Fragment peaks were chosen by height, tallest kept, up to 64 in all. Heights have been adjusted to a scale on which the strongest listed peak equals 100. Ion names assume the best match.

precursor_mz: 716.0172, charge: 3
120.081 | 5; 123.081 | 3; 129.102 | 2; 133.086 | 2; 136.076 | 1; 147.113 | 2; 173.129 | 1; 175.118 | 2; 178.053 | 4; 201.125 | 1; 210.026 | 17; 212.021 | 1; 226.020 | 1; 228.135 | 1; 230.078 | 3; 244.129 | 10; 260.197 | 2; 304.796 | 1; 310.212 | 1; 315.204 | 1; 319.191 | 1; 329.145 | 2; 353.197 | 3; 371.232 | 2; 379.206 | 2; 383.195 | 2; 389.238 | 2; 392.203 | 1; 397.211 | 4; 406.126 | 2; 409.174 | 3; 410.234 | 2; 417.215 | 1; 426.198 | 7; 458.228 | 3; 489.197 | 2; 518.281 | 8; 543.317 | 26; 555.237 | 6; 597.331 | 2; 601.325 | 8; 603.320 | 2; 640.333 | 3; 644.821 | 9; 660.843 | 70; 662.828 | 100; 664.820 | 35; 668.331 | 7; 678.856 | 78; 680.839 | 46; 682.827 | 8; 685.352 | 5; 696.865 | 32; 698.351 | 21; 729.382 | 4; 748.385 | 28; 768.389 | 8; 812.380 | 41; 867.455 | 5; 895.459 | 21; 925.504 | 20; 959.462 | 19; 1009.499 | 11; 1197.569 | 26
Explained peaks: 147.113 y1, 260.197 y2, 389.238 y3, 518.281 y4, 812.380 y6, 959.462 y7, 680.839 y11++, 244.129 b3, 458.228 b5, 685.352 b7, 129.102 y1-H2O, 371.232 y3-H2O, 748.385 y6-CH4SO, 895.459 y7-CH4SO, 1009.499 y8-CH4SO, 555.237 b6-NH3, 668.331 b7-NH3, 768.389 b8-H2O, 867.455 b9-H2O, 329.145 int. VDN, 406.126 int. M(+15.99)EE, 120.081 F immonium
Rank 1: SGVVDNLTVSTNFFM(+15.99)EELK [99%]
Mods: oxidation on M15 | Formula: C94H148N22O33S | Calculated mass: 2145.0300 Da | Bonds covered: 10 of 18 | Protein match: Betaine lipid synthase (BTA1, Q6DN05) | Location: 556-574 | Organism: Chlamydomonas reinhardtii | Measured neutral mass: 2145.030 Da | Stretches of unproven order: S1-V3, V4-D5, N6-L7, V9-N12, F14-M15

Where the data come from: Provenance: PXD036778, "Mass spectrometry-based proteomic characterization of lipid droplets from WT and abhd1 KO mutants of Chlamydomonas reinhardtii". Sample origin: Chlamydomonas reinhardtii. The protein sample was treated with trypsin for digestion. For these measurements the instrument was Q Exactive HF.